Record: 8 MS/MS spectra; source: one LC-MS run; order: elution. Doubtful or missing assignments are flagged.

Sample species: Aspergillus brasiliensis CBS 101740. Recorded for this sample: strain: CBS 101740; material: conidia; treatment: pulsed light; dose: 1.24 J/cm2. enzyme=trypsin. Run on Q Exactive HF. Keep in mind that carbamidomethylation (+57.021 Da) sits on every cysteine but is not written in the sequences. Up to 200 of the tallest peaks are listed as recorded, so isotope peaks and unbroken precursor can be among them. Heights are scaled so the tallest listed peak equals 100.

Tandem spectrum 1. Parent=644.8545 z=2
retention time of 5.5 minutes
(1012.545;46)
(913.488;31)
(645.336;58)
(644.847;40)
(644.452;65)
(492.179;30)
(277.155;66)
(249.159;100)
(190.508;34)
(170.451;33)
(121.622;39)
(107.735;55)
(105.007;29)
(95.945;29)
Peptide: YIVQATGHSGKK
Estimated confidence: possible, 60%
Runners-up: none
Marked peaks:
* 249.159 = a2
* 277.155 = b2
* 913.488 = y9
* 1012.545 = y10

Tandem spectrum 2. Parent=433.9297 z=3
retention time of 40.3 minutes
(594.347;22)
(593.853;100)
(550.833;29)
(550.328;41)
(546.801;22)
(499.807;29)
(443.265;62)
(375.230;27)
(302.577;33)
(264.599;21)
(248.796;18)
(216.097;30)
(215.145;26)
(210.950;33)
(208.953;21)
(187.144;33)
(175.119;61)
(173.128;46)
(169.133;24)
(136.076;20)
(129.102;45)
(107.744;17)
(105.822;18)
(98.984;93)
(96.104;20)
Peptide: ISTIAGEIALRR
Estimated confidence: probable, 90%
Runners-up: none
Intensity explained: 41%; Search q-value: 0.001; Protein: homoisocitrate dehydrogenase (ASPBRDRAFT_32760, A0A1L9UBG7)
Marked peaks:
* 173.128 = a2
* 175.119 = y1
* 443.265 = y8^2
* 499.807 = y9^2
* 550.328 = y10^2
* 550.833 = y10^2 iso1
* 593.853 = y11^2

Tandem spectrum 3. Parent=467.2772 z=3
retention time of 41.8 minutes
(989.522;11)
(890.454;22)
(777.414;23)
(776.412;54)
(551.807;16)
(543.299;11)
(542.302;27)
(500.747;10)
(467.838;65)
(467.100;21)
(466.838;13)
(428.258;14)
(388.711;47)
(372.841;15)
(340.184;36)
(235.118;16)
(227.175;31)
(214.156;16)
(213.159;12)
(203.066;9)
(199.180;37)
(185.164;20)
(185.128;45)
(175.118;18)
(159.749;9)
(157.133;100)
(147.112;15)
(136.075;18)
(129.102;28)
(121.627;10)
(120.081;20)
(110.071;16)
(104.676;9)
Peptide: ALLLVNPHNPVGR
Estimated confidence: confident, 99%
Runners-up: none
Intensity explained: 67%; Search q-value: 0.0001; Protein: Aminotransferase class I/classII large domain-containing protein (ASPBRDRAFT_122243, A0A1L9UNE0)
Marked peaks:
* 110.071 = imm. H
* 157.133 = a2
* 175.118 = y1
* 185.128 = b2
* 185.164 = internal LV-CO
* 199.180 = internal LL-CO
* 213.159 = internal LV
* 227.175 = internal LL
* 235.118 = internal PH
* 340.184 = y6^2
* 388.711 = y7^2
* 428.258 = y4
* 542.302 = y5
* 551.807 = y10^2
* 776.412 = y7
* 777.414 = y7 iso1
* 890.454 = y8
* 989.522 = y9

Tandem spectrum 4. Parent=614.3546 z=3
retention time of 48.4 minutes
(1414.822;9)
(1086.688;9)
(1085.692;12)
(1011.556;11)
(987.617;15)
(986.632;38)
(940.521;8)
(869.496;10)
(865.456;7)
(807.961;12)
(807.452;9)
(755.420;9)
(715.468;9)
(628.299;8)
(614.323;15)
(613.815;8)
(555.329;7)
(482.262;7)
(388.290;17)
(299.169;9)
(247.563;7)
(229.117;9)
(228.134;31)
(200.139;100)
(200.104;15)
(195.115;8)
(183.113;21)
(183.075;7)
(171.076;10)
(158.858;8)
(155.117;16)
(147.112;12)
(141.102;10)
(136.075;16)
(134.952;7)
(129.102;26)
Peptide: NIAQNTNVGTIEVVLKK
Estimated confidence: confident, 99%
Runners-up: none
Intensity explained: 60%; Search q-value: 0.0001; Protein: Eukaryotic translation initiation factor 3 subunit A (TIF32, A0A1L9UTE8)
Marked peaks:
* 129.102 = y1-H2O
* 147.112 = y1
* 200.104 = internal AQ
* 200.139 = a2
* 228.134 = b2
* 229.117 = internal EV
* 299.169 = b3
* 388.290 = y3
* 715.468 = y6
* 807.452 = y15^2
* 807.961 = y15^2 iso1
* 986.632 = y9
* 1085.692 = y10
* 1086.688 = y10 iso1
* 1414.822 = y13

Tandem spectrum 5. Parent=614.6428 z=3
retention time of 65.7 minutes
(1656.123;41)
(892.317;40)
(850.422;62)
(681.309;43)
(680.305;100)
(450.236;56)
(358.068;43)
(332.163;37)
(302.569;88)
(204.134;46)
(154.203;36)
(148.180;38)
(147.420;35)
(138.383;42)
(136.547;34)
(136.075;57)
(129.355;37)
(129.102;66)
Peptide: M(ox)LASNFLAQSEALM(ox)VGK
Estimated confidence: probable, 90%
Runners-up: none
Intensity explained: 46%; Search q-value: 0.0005; Protein: Glucose-6-phosphate isomerase (ASPBRDRAFT_43188, A0A1L9UJF7)
Marked peaks:
* 129.102 = y1-H2O
* 204.134 = y2
* 332.163 = b3
* 450.236 = y4
* 680.305 = b6
* 681.309 = b6 iso1
* 850.422 = y8

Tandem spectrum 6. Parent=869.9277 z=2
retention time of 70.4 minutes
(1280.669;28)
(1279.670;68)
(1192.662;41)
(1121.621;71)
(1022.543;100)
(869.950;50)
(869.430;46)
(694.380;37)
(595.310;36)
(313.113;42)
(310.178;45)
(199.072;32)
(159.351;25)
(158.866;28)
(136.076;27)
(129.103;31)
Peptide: ENSESAVNTLVDAVYK
Estimated confidence: probable, 90%
Runners-up: none
Intensity explained: 61%; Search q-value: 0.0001; Protein: RmlD-like substrate binding domain-containing protein (ASPBRDRAFT_38094, A0A1L9UW25)
Marked peaks:
* 129.103 = y1-H2O
* 136.076 = imm. Y
* 310.178 = y2
* 313.113 = b3-H2O
* 595.310 = y5
* 694.380 = y6
* 1022.543 = y9
* 1121.621 = y10
* 1192.662 = y11

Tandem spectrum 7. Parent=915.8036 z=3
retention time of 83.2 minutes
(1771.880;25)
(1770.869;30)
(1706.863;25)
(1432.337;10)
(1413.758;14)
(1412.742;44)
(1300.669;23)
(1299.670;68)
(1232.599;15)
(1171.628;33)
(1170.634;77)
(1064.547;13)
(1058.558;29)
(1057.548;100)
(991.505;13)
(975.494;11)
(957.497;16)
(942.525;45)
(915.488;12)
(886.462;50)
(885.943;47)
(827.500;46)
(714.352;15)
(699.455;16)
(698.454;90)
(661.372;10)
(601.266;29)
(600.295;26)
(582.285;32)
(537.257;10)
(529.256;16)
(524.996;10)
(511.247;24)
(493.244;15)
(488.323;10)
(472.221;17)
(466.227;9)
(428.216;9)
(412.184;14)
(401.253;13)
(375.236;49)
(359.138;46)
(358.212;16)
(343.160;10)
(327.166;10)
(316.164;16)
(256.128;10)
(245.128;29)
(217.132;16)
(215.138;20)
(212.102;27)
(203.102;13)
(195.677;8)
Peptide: TTASSVAPFIPNM(ox)LEIDDEPLITVR
Estimated confidence: confident, 99%
Runners-up: none
Intensity explained: 77%; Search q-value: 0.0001; Protein: Acetoacetate decarboxylase (ASPBRDRAFT_666359, A0A1L9U340)
Marked peaks:
* 203.102 = b2
* 212.102 = internal PN
* 215.138 = internal IT
* 217.132 = internal PF-CO
* 245.128 = internal PF
* 256.128 = b3-H2O
* 316.164 = internal APF
* 343.160 = b4-H2O
* 358.212 = y3-NH3
* 359.138 = internal PNM(ox)
* 375.236 = y3
* 472.221 = internal IPNM(ox)
* 488.323 = y4
* 529.256 = b6-H2O
* 600.295 = b7-H2O
* 601.266 = internal PNM(ox)LE
* 698.454 = y6
* 699.455 = y6 iso1
* 827.500 = y7
* 885.943 = y15^2
* 942.525 = y8
* 957.497 = b10-H2O
* 975.494 = b10
* 1057.548 = y9
* 1058.558 = y9 iso1
* 1064.547 = y18^2
* 1170.634 = y10
* 1171.628 = y10 iso1
* 1299.670 = y11
* 1300.669 = y11 iso1
* 1412.742 = y12
* 1770.869 = y15
* 1771.880 = y15 iso1

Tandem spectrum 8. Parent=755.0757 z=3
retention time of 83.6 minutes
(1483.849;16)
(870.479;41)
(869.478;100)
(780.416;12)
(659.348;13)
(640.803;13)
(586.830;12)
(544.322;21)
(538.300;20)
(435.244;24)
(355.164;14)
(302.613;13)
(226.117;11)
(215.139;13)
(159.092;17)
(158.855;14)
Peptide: ELPQVNVPEQFLPLDLNAAR
Estimated confidence: possible, 60%
Runners-up: none
Marked peaks:
* 215.139 = a2
* 226.117 = internal PQ
* 435.244 = y8^2
* 538.300 = internal PQVNV
* 544.322 = y5
* 659.348 = y6
* 780.416 = b7
* 869.478 = y8
* 870.479 = y8 iso1